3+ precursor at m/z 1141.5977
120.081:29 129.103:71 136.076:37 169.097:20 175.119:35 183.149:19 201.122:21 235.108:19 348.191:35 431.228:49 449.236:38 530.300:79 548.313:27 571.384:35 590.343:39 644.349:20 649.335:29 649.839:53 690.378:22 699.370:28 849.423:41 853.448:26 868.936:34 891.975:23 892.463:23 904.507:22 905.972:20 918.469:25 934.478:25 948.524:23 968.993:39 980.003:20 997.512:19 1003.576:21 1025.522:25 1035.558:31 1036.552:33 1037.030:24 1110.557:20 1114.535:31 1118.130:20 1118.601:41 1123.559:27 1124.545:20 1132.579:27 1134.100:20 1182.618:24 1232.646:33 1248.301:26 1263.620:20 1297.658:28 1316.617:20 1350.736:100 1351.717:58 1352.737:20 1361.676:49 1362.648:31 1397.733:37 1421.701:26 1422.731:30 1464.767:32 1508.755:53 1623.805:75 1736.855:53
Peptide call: GLYDKLYGKYDGINPIFNPAFSTFEPTILK selected as M+1
Certainty: 65%
Other contenders: GLYDKLYGKYDGIN[+0.9840]PIFNPAFSTFEPTILK [5%]; GLYDKLYGKYDGINPIFN[+0.9840]PAFSTFEPTILK [5%]
Peak identities under the best match: y5 (571.38), y8 (948.52), y9 (1035.56), y10 (1182.62), y12 (1350.74), y13 (1464.77), b6 (690.38), b7 (853.45), b15 2+ (849.42), b16 2+ (905.97), b24 2+ (1361.68), y1-H2O (129.10), b8-H2O (892.46), imm(F) (120.08), imm(Y) (136.08)

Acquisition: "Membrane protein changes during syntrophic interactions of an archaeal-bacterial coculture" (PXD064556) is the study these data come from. The study's record names Nitratidesulfovibrio vulgaris str. Hildenborough and Methanococcus maripaludis S2. Sample conditions: treatment: monoculture; material: whole cells; medium: CCMA medium, anaerobic, 37 °C; time: stationary phase. Digestion of the proteins employed trypsin. MS/MS on Orbitrap Exploris 480, fragmentation by HCD.